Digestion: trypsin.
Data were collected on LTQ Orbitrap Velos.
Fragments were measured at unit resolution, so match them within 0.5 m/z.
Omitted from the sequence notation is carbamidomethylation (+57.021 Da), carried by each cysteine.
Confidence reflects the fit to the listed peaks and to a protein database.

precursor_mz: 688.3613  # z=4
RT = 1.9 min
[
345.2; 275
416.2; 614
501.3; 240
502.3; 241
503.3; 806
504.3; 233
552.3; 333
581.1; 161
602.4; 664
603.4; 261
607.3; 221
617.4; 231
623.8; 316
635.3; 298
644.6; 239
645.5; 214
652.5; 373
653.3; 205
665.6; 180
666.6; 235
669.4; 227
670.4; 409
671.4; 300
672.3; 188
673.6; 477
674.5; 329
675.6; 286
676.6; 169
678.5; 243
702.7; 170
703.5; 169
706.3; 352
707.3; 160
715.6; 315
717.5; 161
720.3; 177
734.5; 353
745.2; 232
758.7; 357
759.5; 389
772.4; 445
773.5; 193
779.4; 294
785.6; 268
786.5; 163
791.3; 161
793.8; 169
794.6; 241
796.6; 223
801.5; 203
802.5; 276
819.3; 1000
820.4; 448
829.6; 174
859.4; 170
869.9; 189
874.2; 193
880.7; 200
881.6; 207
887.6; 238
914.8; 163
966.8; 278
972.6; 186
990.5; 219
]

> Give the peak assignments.
345.2 (y3+), 416.2 (y4+), 503.3 (y5+), 602.4 (y6+), 715.6 (y7+), 772.4 (y8+), 859.4 (y9+), 758.7 (y16++), 966.8 (y20++), 635.3 (b6+), 706.3 (b7+), 819.3 (b8+), 990.5 (b10+), 607.3 (a6+), 504.3 (y5+ 13C), 603.4 (y6+ 13C), 707.3 (b7+ 13C), 773.5 (y8+ 13C), 820.4 (b8+ 13C)

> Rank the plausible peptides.
VGDYTVAIGNPFGLGETVTSGIVSALGR
Estimated confidence: firm, 99%

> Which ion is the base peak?
Ion: b8+. m/z: 819.3. Corresponds to the first 8 residues (VGDYTVAI), charge 1+.

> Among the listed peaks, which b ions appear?
b6, b7, b8 and b10.

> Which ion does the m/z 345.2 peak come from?
At m/z 345.2 the ion is y3+, which denotes the last 3 residues (LGR), charge 1+.